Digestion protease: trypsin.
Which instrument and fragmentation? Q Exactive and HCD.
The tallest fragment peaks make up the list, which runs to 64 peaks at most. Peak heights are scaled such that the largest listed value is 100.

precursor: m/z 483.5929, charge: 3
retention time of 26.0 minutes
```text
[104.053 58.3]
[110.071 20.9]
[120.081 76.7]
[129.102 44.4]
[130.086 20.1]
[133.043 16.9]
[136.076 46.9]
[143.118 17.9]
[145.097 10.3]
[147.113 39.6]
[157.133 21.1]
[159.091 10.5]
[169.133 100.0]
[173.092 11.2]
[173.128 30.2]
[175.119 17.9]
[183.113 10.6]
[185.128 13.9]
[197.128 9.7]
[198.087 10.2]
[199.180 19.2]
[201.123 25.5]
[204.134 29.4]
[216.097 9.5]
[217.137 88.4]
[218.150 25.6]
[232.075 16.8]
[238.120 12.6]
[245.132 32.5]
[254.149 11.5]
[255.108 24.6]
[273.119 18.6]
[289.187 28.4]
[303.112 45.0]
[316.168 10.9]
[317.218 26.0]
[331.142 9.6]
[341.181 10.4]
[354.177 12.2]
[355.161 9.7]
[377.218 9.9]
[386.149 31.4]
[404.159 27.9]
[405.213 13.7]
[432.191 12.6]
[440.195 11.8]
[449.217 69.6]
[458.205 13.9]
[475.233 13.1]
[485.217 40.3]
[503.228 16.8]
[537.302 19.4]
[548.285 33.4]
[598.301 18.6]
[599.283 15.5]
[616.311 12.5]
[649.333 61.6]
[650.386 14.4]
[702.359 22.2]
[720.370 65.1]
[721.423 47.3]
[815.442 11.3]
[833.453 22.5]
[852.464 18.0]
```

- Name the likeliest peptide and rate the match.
  1) MGNTVLLATVC[Carbamidomethyl]AAK: 99%

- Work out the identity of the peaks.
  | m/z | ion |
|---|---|
| 449.217 | y4 |
| 720.370 | y7 |
| 649.333 | y6 |
| 104.053 | imm M |
| 303.112 | b3 |
| 129.102 | y1-18 |
| 485.217 | b5-18 |
| 147.113 | y1 |
| 548.285 | y5 |
| 386.149 | b4-18 |
| 289.187 | y3 |
| 404.159 | b4 |
| 218.150 | y2 |
| 201.123 | y2-17 |
| 255.108 | internal GNT-18 |
| 833.453 | y8 |
| 702.359 | y7-18 |
| 157.133 | internal LA-28 |
| 130.086 | y1-17 |
| 273.119 | internal GNT |
| 598.301 | b6-18 |
| 133.043 | imm C(cam) |
| 503.228 | b5 |
| 232.075 | internal C[Carbamidomethyl]A |
| 599.283 | b6-17 |
| 185.128 | internal LA |
| 475.233 | a5 |
| 432.191 | y4-17 |
| 616.311 | b6 |
| 815.442 | y8-18 |
| 173.092 | internal AT |
| 316.168 | y6-18^2 |
| 145.097 | y3^2 |
| 198.087 | internal NT-18 |
| 331.142 | internal VC[Carbamidomethyl]A |
| 216.097 | internal NT |

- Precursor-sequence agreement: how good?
  The calculated m/z equals 483.5915; accordingly, the error equals +2.9 ppm.

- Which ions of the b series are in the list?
  b3, b4, b5 and b6.